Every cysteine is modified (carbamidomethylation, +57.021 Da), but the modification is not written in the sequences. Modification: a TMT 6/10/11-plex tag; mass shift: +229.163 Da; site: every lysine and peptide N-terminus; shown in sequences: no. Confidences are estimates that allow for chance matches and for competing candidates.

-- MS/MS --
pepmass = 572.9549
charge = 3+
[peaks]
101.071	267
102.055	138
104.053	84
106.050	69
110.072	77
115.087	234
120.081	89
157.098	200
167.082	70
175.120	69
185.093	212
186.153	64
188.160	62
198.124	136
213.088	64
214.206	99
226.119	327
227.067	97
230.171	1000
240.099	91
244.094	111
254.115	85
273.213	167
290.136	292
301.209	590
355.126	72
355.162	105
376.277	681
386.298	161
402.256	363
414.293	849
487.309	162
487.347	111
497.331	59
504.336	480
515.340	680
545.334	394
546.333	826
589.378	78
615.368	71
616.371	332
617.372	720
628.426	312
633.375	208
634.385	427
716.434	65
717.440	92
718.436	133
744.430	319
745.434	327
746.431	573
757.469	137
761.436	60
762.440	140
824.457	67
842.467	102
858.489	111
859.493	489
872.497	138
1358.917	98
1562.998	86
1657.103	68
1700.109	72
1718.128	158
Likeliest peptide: ATLLEDQQDPSPSS
Certainty: very high
Mods: only the fixed ones
Formula: C69[13C]4H118N17[15N]O29
Calculated mass: 1715.8417 Da
Protein: Echinoderm microtubule-associated protein-like 4 (EML4, Q9HC35)
Location: 968-981
Organism: Homo sapiens
Neutral mass: 1715.843 Da
Order not shown by the fragments: Q7-S11, P12-S13
Peak assignments: {"101.07": "immonium Q", "102.06": "immonium E", "106.05": "y1", "230.17": "cleaved tag", "273.21": "a1", "290.14": "y3", "301.21": "b1", "402.26": "b2", "487.35": "a3", "497.33": "b3-H2O", "515.34": "b3", "628.43": "b4", "757.47": "b5", "872.50": "b6"}

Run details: In terms of species, the sample is from Homo sapiens. Tryptic digestion, TMT 10-plex labelling of eight samples, pooling, basic reversed-phase HPLC into 12 fractions; each fraction analysed directly for proteome and after phosphopeptide enrichment; HCD on Q Exactive HF-X; MaxQuant/Andromeda peak lists. Recorded for this sample: strain: iPSC line with NKX2-1 GFP and SFTPC tdTomato reporters; material: iPSC-derived alveolar epithelial type 2 cells; genotype: doxycycline-inducible KRAS G12D in AAVS1; extract: whole proteome; tmt mix: doxycycline vs vehicle. Proteins were proteolysed with trypsin. Analysis was carried out on Q Exactive HF-X. The software merged each recognised isotope cluster into one peak at charge 1.